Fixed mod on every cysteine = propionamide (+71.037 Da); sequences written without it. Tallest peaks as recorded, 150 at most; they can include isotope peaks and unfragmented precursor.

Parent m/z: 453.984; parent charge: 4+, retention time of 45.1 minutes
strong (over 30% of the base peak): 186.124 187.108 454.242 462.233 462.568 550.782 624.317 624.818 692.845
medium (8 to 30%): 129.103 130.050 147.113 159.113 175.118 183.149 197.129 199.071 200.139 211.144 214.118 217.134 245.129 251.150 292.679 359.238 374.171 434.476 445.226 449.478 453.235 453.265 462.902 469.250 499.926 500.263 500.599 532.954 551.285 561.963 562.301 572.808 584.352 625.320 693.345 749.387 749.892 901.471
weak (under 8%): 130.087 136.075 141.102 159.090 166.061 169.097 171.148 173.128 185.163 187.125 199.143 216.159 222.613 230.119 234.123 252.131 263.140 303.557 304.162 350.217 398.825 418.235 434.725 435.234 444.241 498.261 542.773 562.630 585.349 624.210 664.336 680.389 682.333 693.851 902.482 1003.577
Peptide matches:
* (ac)-SSVLHFYVRPSGHER (0.99)
Formula: C81H121N25O23; Intensity explained: 59%; Bond coverage: 9 of 14; Source protein: Phosphoribosylformylglycinamidine synthase (PFAS, F1N4K1); Location: 31-45; Species: Bos taurus; Precursor neutral mass: 1811.907 Da; Residues whose order the peaks leave open: V8-H13
Fragment annotation:
ion	m/z
b1	130.050
immonium Y	136.075
internal-SV-CO	159.113
internal-SV-H2O	169.097
y1	175.118
internal-SV	187.108
b2-H2O	199.071
internal-LH	251.150
internal-YV	263.140
y2	304.162
internal-VLH	350.217
prec-H2O^4+	449.478
y11^3+	462.233
y11^3+ isotope	462.568
y11^3+ 2nd isotope	462.902
y8^2+	469.250
y12^3+	499.926
y12^3+ isotope	500.263
y12^3+ 2nd isotope	500.599
y13^3+	532.954
y9^2+	550.782
y9^2+ isotope	551.285
y14^3+	561.963
y14^3+ isotope	562.301
y14^3+ 2nd isotope	562.630
y10^2+	624.317
y10^2+ isotope	624.818
y10^2+ 2nd isotope	625.320
y11^2+	692.845
y11^2+ isotope	693.345
y11^2+ 2nd isotope	693.851
y12^2+	749.387
y12^2+ isotope	749.892

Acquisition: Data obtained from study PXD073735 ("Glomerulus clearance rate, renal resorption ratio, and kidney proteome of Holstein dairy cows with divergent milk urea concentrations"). The sample analysed here came from Bos taurus. Recorded for this sample: strain: German Holstein; material: kidney cortex and medulla; medium: total mixed ration, 15% crude protein. Proteolysis was carried out with trypsin. The measurements were made on Q Exactive HF.